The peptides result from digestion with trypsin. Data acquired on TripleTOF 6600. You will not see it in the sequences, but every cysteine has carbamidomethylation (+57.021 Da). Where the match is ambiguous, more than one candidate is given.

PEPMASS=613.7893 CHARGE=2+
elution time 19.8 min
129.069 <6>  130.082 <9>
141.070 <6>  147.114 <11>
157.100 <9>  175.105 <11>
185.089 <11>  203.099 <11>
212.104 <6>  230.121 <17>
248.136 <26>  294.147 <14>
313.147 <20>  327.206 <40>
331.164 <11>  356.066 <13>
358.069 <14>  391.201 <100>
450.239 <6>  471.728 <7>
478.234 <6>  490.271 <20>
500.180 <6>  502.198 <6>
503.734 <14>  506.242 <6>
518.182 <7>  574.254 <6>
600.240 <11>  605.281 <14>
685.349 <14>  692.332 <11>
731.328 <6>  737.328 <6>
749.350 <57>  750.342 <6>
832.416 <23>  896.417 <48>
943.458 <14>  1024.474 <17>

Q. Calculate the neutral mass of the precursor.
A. 1225.564 Da, i.e. (m/z − 1.00728) × 2.

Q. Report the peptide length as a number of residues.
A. 11 residues long.

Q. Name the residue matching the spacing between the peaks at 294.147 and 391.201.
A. Difference 97.054, in line with proline (P) (residue mass 97.053).

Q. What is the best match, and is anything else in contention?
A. TTQFGSDVPM[Oxidation]K
Match confidence: 99%
Other candidates: none close

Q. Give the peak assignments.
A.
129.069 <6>[?]  130.082 <9>[?]
141.070 <6>[?]  147.114 <11>[y(1)]
157.100 <9>[?]  175.105 <11>[a(2)]
185.089 <11>[b(2)-H2O]  203.099 <11>[b(2)]
212.104 <6>[?]  230.121 <17>[?]
248.136 <26>[?]  294.147 <14>[y(2)]
313.147 <20>[b(3)-H2O]  327.206 <40>[?]
331.164 <11>[b(3)]  356.066 <13>[?]
358.069 <14>[?]  391.201 <100>[y(3)]
450.239 <6>[?]  471.728 <7>[?]
478.234 <6>[b(4)]  490.271 <20>[y(4)]
500.180 <6>[?]  502.198 <6>[?]
503.734 <14>[y(9)-H2O 2+]  506.242 <6>[?]
518.182 <7>[?]  574.254 <6>[?]
600.240 <11>[?]  605.281 <14>[prec-NH3 2+]
685.349 <14>[y(7)-CH4SO]  692.332 <11>[y(6)]
731.328 <6>[y(7)-H2O]  737.328 <6>[?]
749.350 <57>[y(7)]  750.342 <6>[?]
832.416 <23>[y(8)-CH4SO]  896.417 <48>[y(8)]
943.458 <14>[?]  1024.474 <17>[y(9)]

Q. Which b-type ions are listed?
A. b2, b3 and b4.

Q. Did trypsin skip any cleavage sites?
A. Zero.

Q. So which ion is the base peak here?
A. At m/z 391.201: y(3), corresponding to the last 3 residues (PMK), charge 1+.

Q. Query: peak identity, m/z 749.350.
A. m/z 749.350 = y(7); the last 7 residues (GSDVPMK), charge 1+.